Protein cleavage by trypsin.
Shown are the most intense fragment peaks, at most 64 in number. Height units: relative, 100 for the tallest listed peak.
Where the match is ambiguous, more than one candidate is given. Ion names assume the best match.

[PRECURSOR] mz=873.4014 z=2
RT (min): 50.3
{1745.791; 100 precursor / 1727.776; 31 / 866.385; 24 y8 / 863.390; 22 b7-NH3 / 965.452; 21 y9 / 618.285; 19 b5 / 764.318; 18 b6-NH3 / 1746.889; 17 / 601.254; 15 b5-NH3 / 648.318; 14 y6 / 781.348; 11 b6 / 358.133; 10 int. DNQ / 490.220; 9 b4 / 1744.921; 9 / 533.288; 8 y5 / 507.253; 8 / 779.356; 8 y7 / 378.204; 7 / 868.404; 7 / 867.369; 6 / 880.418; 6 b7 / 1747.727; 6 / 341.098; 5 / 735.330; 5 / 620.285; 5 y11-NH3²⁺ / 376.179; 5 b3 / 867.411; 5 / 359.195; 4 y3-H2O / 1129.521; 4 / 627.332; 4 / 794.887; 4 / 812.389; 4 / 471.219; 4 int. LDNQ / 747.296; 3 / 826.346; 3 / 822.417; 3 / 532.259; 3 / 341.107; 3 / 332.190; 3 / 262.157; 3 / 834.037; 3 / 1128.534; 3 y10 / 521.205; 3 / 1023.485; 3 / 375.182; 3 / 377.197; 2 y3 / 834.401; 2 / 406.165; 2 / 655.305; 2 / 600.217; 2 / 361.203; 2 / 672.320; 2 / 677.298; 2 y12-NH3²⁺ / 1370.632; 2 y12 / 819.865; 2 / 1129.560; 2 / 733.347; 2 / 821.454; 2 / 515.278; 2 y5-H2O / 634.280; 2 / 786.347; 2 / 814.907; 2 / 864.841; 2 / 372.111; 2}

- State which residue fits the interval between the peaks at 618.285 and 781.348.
  A gap of 163.063 fits tyrosine (Y), residue mass 163.063.

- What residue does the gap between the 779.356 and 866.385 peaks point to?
  That is a gap of 87.029, so it matches serine (S) (residue mass 87.032).

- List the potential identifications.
  FLDNQYVSMDGVETK - 0.99

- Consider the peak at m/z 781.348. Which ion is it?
  m/z 781.348: b6, the first 6 residues (FLDNQY), charge 1+.

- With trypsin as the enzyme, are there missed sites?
  Zero.

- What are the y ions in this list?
  y3, y5, y6, y7, y8, y9, y10 and y12.

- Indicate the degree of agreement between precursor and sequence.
  Calculated m/z: 873.4062; error: -5.5 ppm.